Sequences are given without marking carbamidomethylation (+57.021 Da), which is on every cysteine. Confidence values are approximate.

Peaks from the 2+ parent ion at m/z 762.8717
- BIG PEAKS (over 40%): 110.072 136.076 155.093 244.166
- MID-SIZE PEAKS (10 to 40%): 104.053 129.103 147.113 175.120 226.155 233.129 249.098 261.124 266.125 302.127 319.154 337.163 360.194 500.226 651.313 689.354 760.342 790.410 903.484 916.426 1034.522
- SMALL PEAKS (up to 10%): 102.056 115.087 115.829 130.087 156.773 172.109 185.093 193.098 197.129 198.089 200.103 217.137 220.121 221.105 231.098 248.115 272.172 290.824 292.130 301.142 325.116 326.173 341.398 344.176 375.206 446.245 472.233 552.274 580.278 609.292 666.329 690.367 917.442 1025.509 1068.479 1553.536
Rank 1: HQAYPYVGYAMPK (confident)
Modified residues: none; Theoretical neutral mass: 1523.7231 Da; Explained intensity: 69%; Source protein: Beta-galactosidase (lacZ, A0A0B7GXG2); Measured neutral mass: 1523.729 Da; Residues the ladder does not order: H1-Q2, P5-Y6
Ions assigned:
147.113: y1
244.166: y2
375.206: y3
446.245: y4
666.329: y6
1025.509: y9
266.125: b2
337.163: b3
500.226: b4
760.342: b6
916.426: b8
129.103: y1-H2O
130.087: y1-NH3
226.155: y2-H2O
248.115: b2-H2O
249.098: b2-NH3
319.154: b3-H2O
472.233: a4
172.109: internal QA-CO
200.103: internal QA
233.129: internal YP-CO
261.124: internal YP
292.130: internal GYA
360.194: internal PYV
580.278: internal PYVGY
651.313: internal PYVGYA
104.053: imm M
110.072: imm H
136.076: imm Y

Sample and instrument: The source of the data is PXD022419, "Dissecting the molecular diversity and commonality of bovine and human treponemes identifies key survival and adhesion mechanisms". Conditions of this sample: material: cell pellet. Cleaved with trypsin. Data acquired on Q Exactive.